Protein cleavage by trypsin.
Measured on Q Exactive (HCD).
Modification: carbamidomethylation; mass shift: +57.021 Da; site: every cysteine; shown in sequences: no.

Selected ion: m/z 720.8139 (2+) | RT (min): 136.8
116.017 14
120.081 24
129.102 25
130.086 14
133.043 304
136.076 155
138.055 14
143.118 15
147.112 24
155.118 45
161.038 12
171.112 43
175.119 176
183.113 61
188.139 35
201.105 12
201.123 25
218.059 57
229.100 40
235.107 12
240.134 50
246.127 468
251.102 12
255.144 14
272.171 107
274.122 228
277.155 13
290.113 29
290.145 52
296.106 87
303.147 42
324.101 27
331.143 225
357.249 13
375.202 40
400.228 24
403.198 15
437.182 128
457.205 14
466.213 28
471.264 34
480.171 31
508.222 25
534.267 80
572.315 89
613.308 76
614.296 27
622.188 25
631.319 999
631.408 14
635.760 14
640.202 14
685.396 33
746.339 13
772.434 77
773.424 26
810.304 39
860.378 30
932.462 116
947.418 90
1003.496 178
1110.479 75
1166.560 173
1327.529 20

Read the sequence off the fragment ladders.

In neutral form, the 2+ precursor at m/z 720.8139 has a mass of 1439.613 Da.

For the y series, read from the C-terminus and start from water plus a proton (19.018):
y1 175.119: +156.101 = R
y2 290.145: +115.026 = D
y4 534.267: +244.122 = perhaps F + P, or L/I + M (order unknown)
y5 631.319: +97.052 = P
y6 746.339: +115.020 = D
y7 860.378: +114.039 = N
y8 947.418: +87.040 = S
y9 1110.479: +163.061 = Y
y11 1327.529: +217.050 = perhaps C(+57.02) + G (order unknown)
Going from the last y ion to the whole peptide (MH+): 113.09 = L/I

Beginning at a proton (1.007), read the b ions from the N-terminus:
b2 171.112: +170.105 = perhaps A + V, or G + L/I (order unknown)
b3 331.143: +160.031 = C(+57.02)
b? 810.304: +479.161 = residues left unassigned

Given the precursor mass, the b ion at 171.112 and the y ion at 1327.529 break bonds that are 57.01 apart: G

Partial sequence: LGCYSNDP[244.122 Da]DR. Read L as L or I.

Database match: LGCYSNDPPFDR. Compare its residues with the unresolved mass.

244.122 Da is PF, whose residues add up to 244.121.
Whole peptide: calculated 1439.614 Da, measured 1439.613.

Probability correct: 0.99
Ions assigned: 120.08 = immonium F, 133.04 = immonium C(cam), 136.08 = immonium Y, 143.12 = a2, 171.11 = b2, 175.12 = y1, 218.06 = internal-GC, 251.10 = internal-YS, 290.15 = y2, 296.11 = internal-CY-CO, 303.15 = a3, 324.10 = internal-CY, 331.14 = b3, 457.21 = internal-DPPF, 480.17 = internal-YSND, 534.27 = y4, 613.31 = y5-H2O, 614.30 = y5-NH3, 631.32 = y5, 635.76 = y10(2+), 746.34 = y6, 810.30 = b7, 860.38 = y7, 947.42 = y8, 1110.48 = y9, 1327.53 = y11
Likely co-fragmented peptide: CLYACSLTAQPR/2 at m/z 720.34, with 272.17 = y2, 274.12 = b2, 400.23 = y3, 437.18 = b3, 471.26 = y4, 508.22 = b4, 572.32 = y5, 685.40 = y6, 932.46 = y8, 1003.50 = y9, 1166.56 = y10